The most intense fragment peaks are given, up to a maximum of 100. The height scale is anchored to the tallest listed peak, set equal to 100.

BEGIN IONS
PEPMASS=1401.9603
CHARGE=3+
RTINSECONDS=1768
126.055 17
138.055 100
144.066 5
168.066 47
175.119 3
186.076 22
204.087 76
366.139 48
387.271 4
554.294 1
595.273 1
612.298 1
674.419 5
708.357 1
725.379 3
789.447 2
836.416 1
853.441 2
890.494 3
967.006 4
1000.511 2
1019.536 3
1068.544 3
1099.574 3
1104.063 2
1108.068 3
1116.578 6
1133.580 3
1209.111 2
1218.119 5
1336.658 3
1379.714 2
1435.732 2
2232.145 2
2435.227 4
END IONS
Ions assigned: y1 = 175.119, y3 = 387.271, y6 = 674.419, y7 = 789.447, y8 = 890.494, y9 = 1019.536, y10 = 1133.580, y12 = 1379.714, y17++ = 967.006, b6 = 612.298, b7 = 725.379, b8 = 853.441, b9 = 1000.511, b10 = 1099.574, b6-NH3 = 595.273, b7-NH3 = 708.357, b8-NH3 = 836.416, ox HexNAc fragment = 138.055, ox HexNAc fragment = 144.066, ox HexNAc-2H2O = 168.066, ox HexNAc-H2O = 186.076, ox HexNAc = 204.087, ox HexHexNAc = 366.139, Y0++ = 1116.578, Y1++ = 1218.119, Y0 = 2232.145, Y1 = 2435.227, int PTNLQ = 554.294
Interpretation: LDAPTNLQFVNETDSTVLVR plus an N-glycan near 1972 Da; its composition is open (90%)
Precursor neutral mass: 4202.859 Da

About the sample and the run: The sample material stems from Homo sapiens. Digestion protease: trypsin. MS/MS acquired on Orbitrap Exploris 480.